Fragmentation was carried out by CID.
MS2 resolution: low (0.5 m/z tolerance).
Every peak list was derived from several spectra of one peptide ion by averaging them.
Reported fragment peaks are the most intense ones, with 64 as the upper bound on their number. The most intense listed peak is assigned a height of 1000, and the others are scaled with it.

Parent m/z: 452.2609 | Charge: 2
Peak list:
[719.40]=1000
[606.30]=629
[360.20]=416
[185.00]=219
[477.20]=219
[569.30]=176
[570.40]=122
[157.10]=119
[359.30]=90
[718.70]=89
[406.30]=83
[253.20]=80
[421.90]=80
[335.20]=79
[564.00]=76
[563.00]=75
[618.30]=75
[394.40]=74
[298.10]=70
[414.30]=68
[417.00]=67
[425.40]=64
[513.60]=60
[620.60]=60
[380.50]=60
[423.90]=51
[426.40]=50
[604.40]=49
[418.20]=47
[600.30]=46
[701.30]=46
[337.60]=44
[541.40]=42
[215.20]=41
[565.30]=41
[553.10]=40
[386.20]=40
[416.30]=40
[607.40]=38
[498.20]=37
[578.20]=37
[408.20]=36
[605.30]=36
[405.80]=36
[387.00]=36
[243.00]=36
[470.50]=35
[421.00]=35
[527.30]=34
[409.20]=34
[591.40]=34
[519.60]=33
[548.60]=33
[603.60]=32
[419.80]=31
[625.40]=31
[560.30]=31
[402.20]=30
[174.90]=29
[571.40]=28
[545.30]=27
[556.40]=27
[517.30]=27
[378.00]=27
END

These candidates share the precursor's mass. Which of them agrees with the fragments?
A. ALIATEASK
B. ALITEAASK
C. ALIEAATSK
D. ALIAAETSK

It is C, ALIEAATSK. b and y ions matched: 7 for A, 7 for B, 11 for C and 8 for D.

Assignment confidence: secure
Peak annotations: 335.20 = y3, 406.30 = y4, 477.20 = y5, 606.30 = y6, 719.40 = y7, 360.20 = y7^2, 185.00 = b2, 298.10 = b3, 498.20 = b5, 569.30 = b6, 157.10 = a2, 607.40 = y6 iso1